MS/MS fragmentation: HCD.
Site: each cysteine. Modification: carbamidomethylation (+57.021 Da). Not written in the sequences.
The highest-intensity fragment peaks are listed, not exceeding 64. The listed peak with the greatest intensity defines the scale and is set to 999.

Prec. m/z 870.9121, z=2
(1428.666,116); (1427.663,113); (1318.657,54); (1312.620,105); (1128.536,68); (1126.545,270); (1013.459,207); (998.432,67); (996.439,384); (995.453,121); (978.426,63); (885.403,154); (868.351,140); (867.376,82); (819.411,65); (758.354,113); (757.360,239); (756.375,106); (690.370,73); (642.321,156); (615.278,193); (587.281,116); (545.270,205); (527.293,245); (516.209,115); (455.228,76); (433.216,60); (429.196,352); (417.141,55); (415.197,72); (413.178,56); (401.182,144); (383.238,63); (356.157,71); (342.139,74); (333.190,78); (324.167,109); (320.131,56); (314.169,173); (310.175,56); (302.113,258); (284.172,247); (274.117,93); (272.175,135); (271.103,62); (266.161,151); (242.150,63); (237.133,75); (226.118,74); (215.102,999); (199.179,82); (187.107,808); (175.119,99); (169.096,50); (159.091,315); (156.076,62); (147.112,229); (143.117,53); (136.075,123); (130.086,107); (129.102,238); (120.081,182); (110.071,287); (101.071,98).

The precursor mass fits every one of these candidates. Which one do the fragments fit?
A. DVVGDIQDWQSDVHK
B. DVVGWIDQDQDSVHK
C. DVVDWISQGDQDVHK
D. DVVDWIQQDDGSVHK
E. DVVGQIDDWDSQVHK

Candidate D, DVVDWIQQDDGSVHK.

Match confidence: confident, 99%
Matched peaks:
m/z 101.071: imm. Q
m/z 110.071: imm. H
m/z 129.102: y(1)-H2O+
m/z 130.086: y(1)-NH3+
m/z 147.112: y(1)+
m/z 159.091: imm. W
m/z 187.107: a(2)+
m/z 215.102: b(2)+
m/z 237.133: internal VH
m/z 242.150: internal IQ
m/z 266.161: y(2)-H2O+
m/z 274.117: internal DW-CO
m/z 284.172: y(2)+
m/z 302.113: internal DW
m/z 314.169: b(3)+
m/z 324.167: internal SVH
m/z 383.238: y(3)+
m/z 401.182: internal VDW
m/z 415.197: internal DWI
m/z 429.196: b(4)+
m/z 527.293: y(5)+
m/z 587.281: a(5)+
m/z 615.278: b(5)+
m/z 642.321: y(6)+
m/z 885.403: y(8)+
m/z 995.453: y(9)-H2O+
m/z 996.439: y(9)-NH3+
m/z 1013.459: y(9)+
m/z 1126.545: y(10)+
m/z 1312.620: y(11)+
m/z 1427.663: y(12)+
m/z 1428.666: y(12)+ isotope